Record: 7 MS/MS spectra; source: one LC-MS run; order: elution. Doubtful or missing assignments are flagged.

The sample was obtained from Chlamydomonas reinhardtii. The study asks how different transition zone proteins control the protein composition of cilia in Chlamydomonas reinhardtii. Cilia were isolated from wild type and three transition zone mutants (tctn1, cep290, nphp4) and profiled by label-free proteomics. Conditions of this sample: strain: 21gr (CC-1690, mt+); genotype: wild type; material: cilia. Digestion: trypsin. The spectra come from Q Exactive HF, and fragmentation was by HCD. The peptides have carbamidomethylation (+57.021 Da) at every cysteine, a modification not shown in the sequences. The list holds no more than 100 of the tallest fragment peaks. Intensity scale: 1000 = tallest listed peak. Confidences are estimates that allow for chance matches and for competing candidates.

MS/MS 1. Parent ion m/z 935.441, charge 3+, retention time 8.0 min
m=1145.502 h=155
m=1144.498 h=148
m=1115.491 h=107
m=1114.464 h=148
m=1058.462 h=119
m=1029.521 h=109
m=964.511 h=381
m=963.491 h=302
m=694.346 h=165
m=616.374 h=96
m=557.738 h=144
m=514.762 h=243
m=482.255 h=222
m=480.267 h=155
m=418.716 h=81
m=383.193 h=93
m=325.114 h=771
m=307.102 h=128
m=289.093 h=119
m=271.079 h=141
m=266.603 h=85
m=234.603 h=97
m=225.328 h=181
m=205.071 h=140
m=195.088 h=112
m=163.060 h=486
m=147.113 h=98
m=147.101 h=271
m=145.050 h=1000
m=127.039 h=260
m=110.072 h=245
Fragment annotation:
y1 147.113
y11 963.491
y11^2+ 482.255
b2 195.088
b15 1114.464
b15^2+ 557.738
b30^2+ 1145.502
Imm-H 110.072
Shortlist:
- HGAGSGGHAGGPGGGPPGGTSAGTPPAAGGHSAAK via the M+2 peak: 60%

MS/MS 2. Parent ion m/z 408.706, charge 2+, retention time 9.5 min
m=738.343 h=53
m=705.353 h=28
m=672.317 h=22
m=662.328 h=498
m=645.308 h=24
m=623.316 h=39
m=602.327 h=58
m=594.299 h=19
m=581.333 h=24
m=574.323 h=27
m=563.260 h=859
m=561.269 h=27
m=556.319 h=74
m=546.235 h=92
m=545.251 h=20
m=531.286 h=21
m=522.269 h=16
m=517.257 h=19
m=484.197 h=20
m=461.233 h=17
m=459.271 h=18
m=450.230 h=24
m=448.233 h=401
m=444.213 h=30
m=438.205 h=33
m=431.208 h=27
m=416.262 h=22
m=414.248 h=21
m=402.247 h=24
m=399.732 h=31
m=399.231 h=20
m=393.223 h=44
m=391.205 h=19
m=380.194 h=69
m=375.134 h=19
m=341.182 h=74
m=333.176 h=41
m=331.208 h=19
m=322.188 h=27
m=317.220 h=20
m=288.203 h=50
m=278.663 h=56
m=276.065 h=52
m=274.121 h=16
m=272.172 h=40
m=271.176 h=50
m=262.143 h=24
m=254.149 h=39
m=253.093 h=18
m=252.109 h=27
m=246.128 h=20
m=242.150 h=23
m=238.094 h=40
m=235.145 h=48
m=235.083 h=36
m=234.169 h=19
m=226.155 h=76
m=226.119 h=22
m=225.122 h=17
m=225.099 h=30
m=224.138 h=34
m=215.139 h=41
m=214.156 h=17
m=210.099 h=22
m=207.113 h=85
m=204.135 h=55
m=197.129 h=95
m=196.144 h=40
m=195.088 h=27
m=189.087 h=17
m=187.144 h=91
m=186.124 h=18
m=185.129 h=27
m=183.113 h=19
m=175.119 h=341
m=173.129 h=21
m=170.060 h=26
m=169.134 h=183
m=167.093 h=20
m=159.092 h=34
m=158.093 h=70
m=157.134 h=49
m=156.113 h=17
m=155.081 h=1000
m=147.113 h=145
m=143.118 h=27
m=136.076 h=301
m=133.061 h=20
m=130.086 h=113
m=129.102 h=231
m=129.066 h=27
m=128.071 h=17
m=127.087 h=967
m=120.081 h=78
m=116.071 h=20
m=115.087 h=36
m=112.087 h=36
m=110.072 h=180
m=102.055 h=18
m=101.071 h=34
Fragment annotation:
y1 175.119
y2 288.203
y3 448.233
y4 563.260
y5 662.328
y6^2+ 380.194
b2 155.081
b3 254.149
y1-NH3 158.093
y2-NH3 271.176
y3-NH3 431.208
y4-H2O 545.251
y4-NH3 546.235
y5-NH3 645.308
a2 127.087
a3 226.155
int. PV-CO 169.134
int. PV 197.129
int. CI-CO 246.128
int. CI 274.121
int. N[Deamidated]C 276.065
int. VN[Deamidated]C 375.134
Imm-R-NH3 112.087
Shortlist:
- GPVN[Deamidated]CIR: 99%
Formula: C33H57N11O11S
Order not fixed by the main ion series: none

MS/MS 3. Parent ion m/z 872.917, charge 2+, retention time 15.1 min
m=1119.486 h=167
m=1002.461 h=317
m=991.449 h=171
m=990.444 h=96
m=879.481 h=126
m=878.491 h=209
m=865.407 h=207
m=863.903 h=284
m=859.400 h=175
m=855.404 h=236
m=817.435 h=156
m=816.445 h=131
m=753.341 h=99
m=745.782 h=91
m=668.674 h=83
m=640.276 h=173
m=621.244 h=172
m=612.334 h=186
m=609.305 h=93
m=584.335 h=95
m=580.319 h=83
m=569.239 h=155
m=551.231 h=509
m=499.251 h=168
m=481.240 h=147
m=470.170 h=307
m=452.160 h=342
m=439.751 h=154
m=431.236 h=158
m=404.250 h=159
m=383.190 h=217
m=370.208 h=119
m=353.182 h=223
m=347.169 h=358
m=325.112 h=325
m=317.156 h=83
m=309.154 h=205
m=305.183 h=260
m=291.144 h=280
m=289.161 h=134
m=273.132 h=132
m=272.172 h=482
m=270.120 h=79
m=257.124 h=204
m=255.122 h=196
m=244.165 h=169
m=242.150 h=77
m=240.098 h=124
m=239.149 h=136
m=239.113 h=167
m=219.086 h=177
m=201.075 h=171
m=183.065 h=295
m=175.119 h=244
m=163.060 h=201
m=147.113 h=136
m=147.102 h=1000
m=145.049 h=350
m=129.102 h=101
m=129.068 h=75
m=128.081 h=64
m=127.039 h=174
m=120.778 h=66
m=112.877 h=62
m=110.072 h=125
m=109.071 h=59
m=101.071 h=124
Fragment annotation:
y1 175.119
y3 289.161
y5 431.236
y9 859.400
y10 990.444
b2 257.124
b3 370.208
b2-H2O 239.113
b2-NH3 240.098
b3-NH3 353.182
b4-NH3 481.240
a1 101.071
p-NH3^2+ 863.903
y10 13C 991.449
Shortlist:
- QQLQQQMQQGDAAGGR via the M+1 peak: 85%
Formula: C68H114N26O26S
Protein: Uncharacterized protein (CHLRE_10g430700v5, A0A2K3D9U8)
Residues: 2612-2627
Taxon: Chlamydomonas reinhardtii
Order not fixed by the main ion series: Q8-D11

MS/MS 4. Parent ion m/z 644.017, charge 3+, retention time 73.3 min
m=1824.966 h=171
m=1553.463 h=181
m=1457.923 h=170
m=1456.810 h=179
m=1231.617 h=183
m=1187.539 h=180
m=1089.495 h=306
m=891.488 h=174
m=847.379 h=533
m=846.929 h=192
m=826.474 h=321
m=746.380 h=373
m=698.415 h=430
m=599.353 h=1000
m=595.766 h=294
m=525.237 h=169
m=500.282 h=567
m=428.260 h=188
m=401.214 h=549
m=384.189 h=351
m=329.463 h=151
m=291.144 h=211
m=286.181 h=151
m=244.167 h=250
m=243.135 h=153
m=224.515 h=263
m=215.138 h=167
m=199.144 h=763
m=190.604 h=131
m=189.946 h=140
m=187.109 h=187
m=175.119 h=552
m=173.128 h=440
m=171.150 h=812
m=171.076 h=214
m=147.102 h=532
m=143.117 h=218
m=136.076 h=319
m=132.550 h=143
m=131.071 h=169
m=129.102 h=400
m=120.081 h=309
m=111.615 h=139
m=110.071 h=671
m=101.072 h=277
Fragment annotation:
y1 175.119
y3 401.214
y4 500.282
y5 599.353
y6 698.415
y8 826.474
b16 1231.617
y3-NH3 384.189
Imm-H 110.071
Shortlist:
- GSGVLVHGGPGGGAGAVVVPER via the M+1 peak: 90%
Formula: C83H137N27O26
Protein: Dynein heavy chain (CHLRE_01g021950v5, A0A2K3E6A9)
Residues: 7022-7043
Taxon: Chlamydomonas reinhardtii
Order not fixed by the main ion series: G1-A14, G15-A16, P20-E21

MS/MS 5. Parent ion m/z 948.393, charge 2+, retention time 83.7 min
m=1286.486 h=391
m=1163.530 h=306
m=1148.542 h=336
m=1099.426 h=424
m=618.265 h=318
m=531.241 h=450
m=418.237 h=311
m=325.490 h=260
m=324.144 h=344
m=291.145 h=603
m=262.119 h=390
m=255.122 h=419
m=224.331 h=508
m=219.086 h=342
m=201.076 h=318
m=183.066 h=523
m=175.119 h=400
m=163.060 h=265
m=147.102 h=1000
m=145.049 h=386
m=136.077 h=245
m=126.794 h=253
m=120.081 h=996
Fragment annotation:
y5 531.241
y6 618.265
y10 1099.426
b2 262.119
a3 291.145
Imm-F 120.081
Imm-Y 136.077
Shortlist:
- FNGQYWSYCASPDGDK via the M+1 peak: 85%
Formula: C84H111N21O28S
Protein: Kringle domain-containing protein (CHLRE_05g240900v5, A0A2K3DT71)
Residues: 838-853
Taxon: Chlamydomonas reinhardtii
Order not fixed by the main ion series: F1-N2, G3-W6, S7-A10, P12-K16

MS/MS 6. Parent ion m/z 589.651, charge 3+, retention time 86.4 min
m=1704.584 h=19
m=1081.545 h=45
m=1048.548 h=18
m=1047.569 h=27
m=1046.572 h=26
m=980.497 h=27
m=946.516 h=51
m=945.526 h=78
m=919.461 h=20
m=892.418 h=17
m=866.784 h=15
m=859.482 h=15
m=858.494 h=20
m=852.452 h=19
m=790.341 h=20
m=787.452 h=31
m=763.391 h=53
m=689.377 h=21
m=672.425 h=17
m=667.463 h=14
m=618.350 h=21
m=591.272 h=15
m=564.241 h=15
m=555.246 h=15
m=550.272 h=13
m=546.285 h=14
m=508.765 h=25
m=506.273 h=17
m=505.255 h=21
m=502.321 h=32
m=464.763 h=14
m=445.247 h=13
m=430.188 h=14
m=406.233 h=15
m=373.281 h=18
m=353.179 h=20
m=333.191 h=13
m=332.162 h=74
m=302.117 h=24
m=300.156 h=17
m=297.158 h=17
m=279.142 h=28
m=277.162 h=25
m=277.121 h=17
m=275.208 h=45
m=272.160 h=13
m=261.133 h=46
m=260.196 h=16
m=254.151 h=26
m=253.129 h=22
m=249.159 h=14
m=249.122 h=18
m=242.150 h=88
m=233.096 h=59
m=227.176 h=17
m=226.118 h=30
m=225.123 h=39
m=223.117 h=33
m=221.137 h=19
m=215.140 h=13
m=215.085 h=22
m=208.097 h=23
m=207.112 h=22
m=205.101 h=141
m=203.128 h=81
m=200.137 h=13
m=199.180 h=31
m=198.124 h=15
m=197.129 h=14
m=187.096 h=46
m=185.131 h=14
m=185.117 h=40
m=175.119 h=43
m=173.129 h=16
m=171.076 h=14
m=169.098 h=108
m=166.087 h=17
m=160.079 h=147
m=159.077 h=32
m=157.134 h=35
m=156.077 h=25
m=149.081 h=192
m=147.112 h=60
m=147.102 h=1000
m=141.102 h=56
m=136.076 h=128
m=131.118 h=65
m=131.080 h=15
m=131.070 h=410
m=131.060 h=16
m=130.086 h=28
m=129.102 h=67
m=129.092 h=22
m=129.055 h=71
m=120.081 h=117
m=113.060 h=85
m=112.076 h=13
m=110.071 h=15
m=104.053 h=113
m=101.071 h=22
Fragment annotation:
y1 147.112
y2 275.208
y4 505.255
y4^2+ 253.129
y5 618.350
y6 689.377
y7 852.452
y9 980.497
y10 1081.545
y14^2+ 763.391
b2 242.150
y1-H2O 129.102
y1-NH3 130.086
b2-NH3 225.123
Imm-Q 101.071
Imm-Y 136.076
Shortlist:
- IQPAYLTGAYAIDDKK: 90%
Formula: C81H127N19O25
Order not fixed by the main ion series: I1-Q2, P3-L6, G8-A9

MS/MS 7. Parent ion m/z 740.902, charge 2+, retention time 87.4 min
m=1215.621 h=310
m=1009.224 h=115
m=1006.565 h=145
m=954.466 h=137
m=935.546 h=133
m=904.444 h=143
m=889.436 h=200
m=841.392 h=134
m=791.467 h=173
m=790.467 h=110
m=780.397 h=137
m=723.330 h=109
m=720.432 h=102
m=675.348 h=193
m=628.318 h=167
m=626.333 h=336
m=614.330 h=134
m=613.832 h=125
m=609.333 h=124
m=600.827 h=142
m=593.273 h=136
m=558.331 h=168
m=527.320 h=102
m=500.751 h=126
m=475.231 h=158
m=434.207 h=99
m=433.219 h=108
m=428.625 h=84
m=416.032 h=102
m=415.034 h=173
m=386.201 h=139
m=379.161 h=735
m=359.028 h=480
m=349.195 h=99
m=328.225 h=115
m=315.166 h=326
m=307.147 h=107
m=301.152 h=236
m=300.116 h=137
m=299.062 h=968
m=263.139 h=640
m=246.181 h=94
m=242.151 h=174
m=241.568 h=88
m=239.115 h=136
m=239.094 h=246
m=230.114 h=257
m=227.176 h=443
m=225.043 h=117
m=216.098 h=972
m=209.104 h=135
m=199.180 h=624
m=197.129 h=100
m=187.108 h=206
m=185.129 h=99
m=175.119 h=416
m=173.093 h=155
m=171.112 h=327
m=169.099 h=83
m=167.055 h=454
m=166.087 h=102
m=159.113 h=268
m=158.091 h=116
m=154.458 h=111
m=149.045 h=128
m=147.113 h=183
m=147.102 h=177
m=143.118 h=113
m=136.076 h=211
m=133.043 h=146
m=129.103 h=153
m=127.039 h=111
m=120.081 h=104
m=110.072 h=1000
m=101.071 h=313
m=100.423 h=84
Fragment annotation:
y1 166.087
y4 475.231
y8 841.392
y9 954.466
b2 227.176
b3 328.225
b5 527.320
b9 935.546
b10 1006.565
y13-H2O^2+ 675.348
b12-H2O^2+ 613.832
b12-NH3^2+ 614.330
a2 199.180
int. SAA 230.114
int. TQA 301.152
Imm-Q 101.071
Imm-H 110.072
Imm-F 120.081
Shortlist:
- LLTQALHSAAHTAF: 60%